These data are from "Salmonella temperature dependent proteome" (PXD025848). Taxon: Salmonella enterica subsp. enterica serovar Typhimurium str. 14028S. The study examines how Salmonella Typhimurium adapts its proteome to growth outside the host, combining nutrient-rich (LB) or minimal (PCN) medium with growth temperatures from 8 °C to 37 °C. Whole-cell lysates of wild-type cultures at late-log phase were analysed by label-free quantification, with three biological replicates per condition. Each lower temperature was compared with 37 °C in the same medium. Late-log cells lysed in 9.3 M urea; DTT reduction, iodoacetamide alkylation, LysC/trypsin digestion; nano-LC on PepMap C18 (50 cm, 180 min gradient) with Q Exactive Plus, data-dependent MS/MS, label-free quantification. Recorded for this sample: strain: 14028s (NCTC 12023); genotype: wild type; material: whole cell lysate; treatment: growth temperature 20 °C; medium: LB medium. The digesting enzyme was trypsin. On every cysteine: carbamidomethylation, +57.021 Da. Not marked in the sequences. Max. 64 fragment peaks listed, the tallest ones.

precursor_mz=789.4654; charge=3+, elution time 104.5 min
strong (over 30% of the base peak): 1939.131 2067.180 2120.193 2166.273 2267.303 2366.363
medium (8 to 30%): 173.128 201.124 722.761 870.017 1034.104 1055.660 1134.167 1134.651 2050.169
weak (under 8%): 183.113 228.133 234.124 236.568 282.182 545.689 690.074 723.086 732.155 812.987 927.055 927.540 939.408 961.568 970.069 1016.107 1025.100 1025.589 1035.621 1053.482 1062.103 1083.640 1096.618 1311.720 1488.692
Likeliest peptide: VTVQSLDVVRVDAERNLLLVK
Confidence: 90%
Also possible: n/a
Modified residues: none; Calculated monoisotopic mass: 2365.3693 Da; Share of listed intensity explained: 62%; Bond coverage: 6 of 20; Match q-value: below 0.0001; Order taken from the database: S5-L6, D7-D12, A13-K21
Annotation: y(19) at 2166.273 | y(17) at 1939.131 | y(18) at 2067.180 | y(20) at 2267.303 | y(18)-17 at 2050.169 | y(18)(2+) at 1034.104 | y(19)(3+) at 722.761 | y(20)(2+) at 1134.167 | y(9) at 1055.660 | b(2) at 201.124 | a(2) at 173.128 | y(15)(2+) at 870.017 | y(19)(2+) at 1083.640 | y(18)-18(2+) at 1025.100 | b(3)-18 at 282.182 | b(12) at 1311.720 | b(2)-18 at 183.113 | y(17)(2+) at 970.069 | y(17)-17(2+) at 961.568 | y(18)-17(2+) at 1025.589 | int(VQ) at 228.133